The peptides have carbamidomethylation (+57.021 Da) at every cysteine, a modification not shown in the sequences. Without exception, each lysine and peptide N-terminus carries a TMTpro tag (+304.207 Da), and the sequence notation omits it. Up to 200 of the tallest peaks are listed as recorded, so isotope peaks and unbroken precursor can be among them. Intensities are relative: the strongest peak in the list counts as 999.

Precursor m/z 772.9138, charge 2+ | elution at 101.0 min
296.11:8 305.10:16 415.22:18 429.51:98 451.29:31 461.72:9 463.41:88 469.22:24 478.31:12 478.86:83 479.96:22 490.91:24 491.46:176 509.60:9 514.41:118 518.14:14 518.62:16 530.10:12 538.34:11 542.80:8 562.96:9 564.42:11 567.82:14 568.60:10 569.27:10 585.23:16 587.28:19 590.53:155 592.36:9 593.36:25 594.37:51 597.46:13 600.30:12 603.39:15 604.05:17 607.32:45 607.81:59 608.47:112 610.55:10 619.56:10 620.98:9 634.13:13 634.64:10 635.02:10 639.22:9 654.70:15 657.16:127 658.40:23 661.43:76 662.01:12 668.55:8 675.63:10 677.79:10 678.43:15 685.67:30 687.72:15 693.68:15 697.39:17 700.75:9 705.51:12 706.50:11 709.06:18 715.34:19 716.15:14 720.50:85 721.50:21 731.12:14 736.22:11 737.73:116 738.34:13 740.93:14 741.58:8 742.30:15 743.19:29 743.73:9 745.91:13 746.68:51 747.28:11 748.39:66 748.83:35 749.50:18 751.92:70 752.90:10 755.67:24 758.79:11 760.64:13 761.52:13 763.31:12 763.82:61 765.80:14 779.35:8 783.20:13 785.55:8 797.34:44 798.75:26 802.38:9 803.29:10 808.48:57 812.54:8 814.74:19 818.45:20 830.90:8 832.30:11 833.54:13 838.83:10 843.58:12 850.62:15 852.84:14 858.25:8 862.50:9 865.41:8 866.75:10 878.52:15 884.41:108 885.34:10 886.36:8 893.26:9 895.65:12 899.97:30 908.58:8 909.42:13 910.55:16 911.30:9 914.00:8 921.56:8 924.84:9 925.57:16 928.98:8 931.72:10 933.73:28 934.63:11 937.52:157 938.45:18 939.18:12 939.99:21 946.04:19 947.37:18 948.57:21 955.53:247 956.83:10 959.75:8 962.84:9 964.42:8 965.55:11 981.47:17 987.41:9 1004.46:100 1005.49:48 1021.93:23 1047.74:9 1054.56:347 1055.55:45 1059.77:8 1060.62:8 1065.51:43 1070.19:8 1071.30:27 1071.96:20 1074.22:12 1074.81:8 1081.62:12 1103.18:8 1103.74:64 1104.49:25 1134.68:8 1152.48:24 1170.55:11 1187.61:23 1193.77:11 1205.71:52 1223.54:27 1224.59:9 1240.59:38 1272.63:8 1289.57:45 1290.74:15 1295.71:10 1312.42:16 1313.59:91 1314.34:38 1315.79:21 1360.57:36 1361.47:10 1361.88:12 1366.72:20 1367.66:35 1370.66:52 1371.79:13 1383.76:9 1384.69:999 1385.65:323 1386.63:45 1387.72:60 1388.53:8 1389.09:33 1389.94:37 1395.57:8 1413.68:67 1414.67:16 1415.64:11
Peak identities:
608.47 y5+
884.41 y7+ +FE
955.53 y8+ +A
1054.56 y9+ +V
491.46 b1+ +W
590.53 b2+ +V
661.43 b3+ +A
808.48 b4+ +F
937.52 b5+ +E
1065.51 b6+ +Q
1370.66 b9+ +SAF
720.50 y6-NH3+
1205.71 b8-H2O+
463.41 a1+
721.50 y6-NH3+ isotope
885.34 y7+ isotope
938.45 b5+ isotope
1055.55 y9+ isotope
1371.79 b9+ isotope
Rank 1: WVAFEQSAFR [confident, 99%]
Elemental formula: C67[13C]7H106N16[15N]2O18
Intensity explained: 27%
Bonds covered: 7 of 9
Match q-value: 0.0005
Protein's organism: Mus musculus
Cleavage: one end was not made by the enzyme
Order taken from the database: S7-F9

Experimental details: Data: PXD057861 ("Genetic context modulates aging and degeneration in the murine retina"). Sample source (organism): Mus musculus. Conditions of this sample: material: retina; mixed conditions: nine mouse strains at 4, 12 and 18 months, both sexes, plus pooled carrier channel. The protease used was trypsin. The fragmentation method was CID, and the measurements were made on Orbitrap Eclipse. Expect fragment mass errors of up to 0.5 m/z.